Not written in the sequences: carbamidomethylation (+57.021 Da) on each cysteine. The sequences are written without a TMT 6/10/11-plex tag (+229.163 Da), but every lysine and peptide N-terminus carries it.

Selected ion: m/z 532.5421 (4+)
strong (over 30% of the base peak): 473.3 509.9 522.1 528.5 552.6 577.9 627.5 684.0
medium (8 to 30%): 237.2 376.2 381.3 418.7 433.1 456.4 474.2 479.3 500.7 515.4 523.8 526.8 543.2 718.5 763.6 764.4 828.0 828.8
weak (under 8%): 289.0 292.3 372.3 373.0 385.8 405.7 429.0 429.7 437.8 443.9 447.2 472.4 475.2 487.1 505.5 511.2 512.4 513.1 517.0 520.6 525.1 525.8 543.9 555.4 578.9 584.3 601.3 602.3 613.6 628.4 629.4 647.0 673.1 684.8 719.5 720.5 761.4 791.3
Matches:
* ERLEEMHVLCQPK: firm
Elemental formula: C86[13C]8H157N23[15N]2O26S2
Share of listed intensity explained: 53%
Organism: Homo sapiens
Measured neutral mass: 2126.139 Da
Annotated peaks: {"y1": 376.2, "y2": 473.3, "y2^2": 237.2, "y3": 601.3, "y4": 761.4, "y4^2": 381.3, "b2": 515.4, "b7^2": 577.9, "b8^2": 627.5, "b8^3": 418.7, "b9^2": 684.0, "b11^2": 828.0, "b11^3": 552.6, "y2-17 or b9^3": 456.4, "y2 isotope": 474.2}

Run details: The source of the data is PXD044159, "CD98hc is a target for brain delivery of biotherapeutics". The sample derives from Homo sapiens. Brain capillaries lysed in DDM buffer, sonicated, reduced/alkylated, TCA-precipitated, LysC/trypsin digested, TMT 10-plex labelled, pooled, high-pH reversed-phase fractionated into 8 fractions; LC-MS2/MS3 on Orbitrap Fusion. Proteolysis: trypsin. Acquisition details: instrument Orbitrap Fusion, fragmentation CID. Expect fragment mass errors of up to 0.5 m/z.